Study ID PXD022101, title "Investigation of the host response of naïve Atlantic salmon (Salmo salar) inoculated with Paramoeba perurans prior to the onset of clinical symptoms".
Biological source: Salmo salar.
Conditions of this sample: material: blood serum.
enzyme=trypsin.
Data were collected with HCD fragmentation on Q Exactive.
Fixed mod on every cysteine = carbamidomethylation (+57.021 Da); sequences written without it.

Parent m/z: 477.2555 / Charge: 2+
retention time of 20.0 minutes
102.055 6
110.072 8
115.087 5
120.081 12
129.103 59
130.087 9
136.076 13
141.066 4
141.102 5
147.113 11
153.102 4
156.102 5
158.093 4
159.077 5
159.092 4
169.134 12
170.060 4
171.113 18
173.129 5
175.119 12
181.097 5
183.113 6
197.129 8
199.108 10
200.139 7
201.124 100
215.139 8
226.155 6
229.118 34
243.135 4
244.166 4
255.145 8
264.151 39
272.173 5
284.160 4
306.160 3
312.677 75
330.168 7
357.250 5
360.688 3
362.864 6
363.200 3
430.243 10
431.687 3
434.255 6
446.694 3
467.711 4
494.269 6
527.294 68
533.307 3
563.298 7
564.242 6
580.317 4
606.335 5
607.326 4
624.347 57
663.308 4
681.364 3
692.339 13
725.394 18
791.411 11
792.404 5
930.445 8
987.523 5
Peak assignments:
175.119 → y_1 +R
272.173 → y_2 +P
430.243 → y_4 +GT
527.294 → y_5 +P
264.151 → y_5^2
624.347 → y_6 +P
312.677 → y_6^2
725.394 → y_7 +T
363.200 → y_7^2
229.118 → b_2 +DI
330.168 → b_3 +T
158.093 → y_1-NH3
255.145 → y_2-NH3
606.335 → y_6-H2O
607.326 → y_6-NH3
201.124 → a_2
141.066 → GT-H2O internal
159.077 → GT internal
171.113 → TP-CO internal
181.097 → TP-H2O internal
197.129 → IT-H2O internal
199.108 → TP internal
215.139 → IT internal
Assignment: DITPPGTPR
Certainty: very high
Elemental formula: C41H68N12O14
Precursor mass error: -1.4 ppm
Matched intensity: 63%
Residues the ladder does not order: D1-I2, G6-T7